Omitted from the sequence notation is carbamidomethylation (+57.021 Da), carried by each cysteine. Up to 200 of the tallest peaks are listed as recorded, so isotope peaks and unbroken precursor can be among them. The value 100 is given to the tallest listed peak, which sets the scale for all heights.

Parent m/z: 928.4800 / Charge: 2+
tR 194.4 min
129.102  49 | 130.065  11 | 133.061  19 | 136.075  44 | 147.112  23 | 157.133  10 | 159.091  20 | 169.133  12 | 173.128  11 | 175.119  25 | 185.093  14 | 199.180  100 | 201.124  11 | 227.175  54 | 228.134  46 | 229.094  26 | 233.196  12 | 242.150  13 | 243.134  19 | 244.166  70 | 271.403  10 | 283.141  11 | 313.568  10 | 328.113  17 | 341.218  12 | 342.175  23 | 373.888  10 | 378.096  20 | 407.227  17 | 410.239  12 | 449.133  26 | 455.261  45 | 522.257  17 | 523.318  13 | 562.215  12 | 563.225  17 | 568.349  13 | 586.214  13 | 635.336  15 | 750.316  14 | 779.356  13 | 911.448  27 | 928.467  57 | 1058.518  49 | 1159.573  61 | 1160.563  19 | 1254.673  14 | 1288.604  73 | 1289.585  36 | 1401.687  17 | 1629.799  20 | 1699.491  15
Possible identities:
1. LINNLETFFELDYPK | confident
Modified residues: none
Calculated mass: 1854.9404 Da
Error: +2.7 ppm
Share of listed intensity explained: 62%
Protein: Ceramide glucosyltransferase (UGCG, Q16739)
Protein positions: 66-80
Taxon: Homo sapiens
Order not shown by the fragments: F9-E10
Peaks accounted for:
m/z 199.180: a2
m/z 1288.604: y10
m/z 244.166: y2
m/z 1159.573: y9
m/z 227.175: b2
m/z 1058.518: y8
m/z 129.102: y1-H2O
m/z 228.134: internal IN
m/z 455.261: b4
m/z 136.075: imm. Y
m/z 911.448: y7
m/z 229.094: internal NN
m/z 147.112: y1
m/z 342.175: internal INN
m/z 1629.799: y13
m/z 243.134: internal LE
m/z 1401.687: y11
m/z 407.227: y3
m/z 522.257: y4
m/z 635.336: y5
m/z 568.349: b5
m/z 341.218: b3

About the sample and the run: Source organism: Homo sapiens. Precursors were fragmented using HCD.